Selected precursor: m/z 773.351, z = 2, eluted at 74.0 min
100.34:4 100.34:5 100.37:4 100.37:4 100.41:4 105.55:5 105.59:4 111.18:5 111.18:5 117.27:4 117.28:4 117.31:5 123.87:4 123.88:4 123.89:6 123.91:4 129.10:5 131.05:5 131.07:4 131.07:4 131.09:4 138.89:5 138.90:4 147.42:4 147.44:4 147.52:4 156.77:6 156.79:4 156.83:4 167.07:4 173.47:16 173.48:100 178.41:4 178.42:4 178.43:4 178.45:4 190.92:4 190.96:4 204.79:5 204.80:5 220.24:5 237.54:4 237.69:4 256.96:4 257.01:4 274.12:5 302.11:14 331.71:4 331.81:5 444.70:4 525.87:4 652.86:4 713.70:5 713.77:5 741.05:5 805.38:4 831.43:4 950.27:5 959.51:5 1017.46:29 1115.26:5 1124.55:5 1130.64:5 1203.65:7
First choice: DWNLPDVAC(+57.02)YHR (0.90)
Modifications: carbamidomethylation on C9; Chemical formula: C68H96N20O20S; Matched intensity: 12%; Bonds covered: 3 of 11; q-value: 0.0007; Neutral mass: 1544.687 Da; Residues the ladder does not order: D1-W2, N3-L4, P5-D6, V7-R12
Peak labels: a2 = 274.12, b2 = 302.11, y6 = 805.38, y8 = 1017.46

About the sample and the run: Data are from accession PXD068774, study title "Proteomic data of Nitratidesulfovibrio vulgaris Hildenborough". Sample source (organism): Nitratidesulfovibrio vulgaris str. Hildenborough. Conditions of this sample: strain: Hildenborough DSM 644; material: whole cell pellet; treatment: no sulfamethoxazole; dose: 0 µM; medium: hydrogen, acetate, sulfate; time: day 31, late stationary phase; extract: tryptic digest of crude extract. Peptides were generated by digestion with trypsin. Instrument: Orbitrap Fusion, HCD.